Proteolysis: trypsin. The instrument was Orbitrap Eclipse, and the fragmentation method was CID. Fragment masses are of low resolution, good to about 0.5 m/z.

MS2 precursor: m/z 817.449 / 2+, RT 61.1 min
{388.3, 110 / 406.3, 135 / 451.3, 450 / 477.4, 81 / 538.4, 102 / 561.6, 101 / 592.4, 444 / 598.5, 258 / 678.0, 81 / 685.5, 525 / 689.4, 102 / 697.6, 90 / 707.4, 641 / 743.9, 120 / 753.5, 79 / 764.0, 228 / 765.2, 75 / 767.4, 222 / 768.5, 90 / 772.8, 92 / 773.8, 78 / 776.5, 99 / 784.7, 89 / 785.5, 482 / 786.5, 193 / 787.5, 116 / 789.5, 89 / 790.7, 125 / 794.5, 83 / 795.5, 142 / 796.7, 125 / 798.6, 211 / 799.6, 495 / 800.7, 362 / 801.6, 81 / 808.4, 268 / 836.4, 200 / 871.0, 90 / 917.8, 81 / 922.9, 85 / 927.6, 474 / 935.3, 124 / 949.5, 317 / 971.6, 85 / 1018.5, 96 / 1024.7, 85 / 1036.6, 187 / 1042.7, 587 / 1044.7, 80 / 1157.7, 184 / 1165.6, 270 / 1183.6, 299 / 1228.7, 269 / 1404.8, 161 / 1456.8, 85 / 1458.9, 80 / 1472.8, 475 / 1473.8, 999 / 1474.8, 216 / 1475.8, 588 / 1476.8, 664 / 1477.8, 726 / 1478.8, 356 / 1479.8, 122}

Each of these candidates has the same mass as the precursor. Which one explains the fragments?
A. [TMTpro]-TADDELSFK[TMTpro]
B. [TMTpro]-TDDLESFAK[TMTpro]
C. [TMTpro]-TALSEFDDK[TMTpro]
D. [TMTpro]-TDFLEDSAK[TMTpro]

A. The b and y ion matches total 16 for A, 4 for B, 7 for C and 4 for D.

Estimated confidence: 99%
Ions assigned: b1 = 406.3, y1 = 451.3, b2 = 477.4, b3 = 592.4, y2 = 598.5, y3 = 685.5, b4-H2O = 689.4, b4 = 707.4, y4 = 798.6, b5 = 836.4, y5 = 927.6, b6 = 949.5, b7-H2O = 1018.5, y6-H2O = 1024.7, b7 = 1036.6, y6 = 1042.7, y7 = 1157.7, b8-H2O = 1165.6, b8 = 1183.6, y8 = 1228.7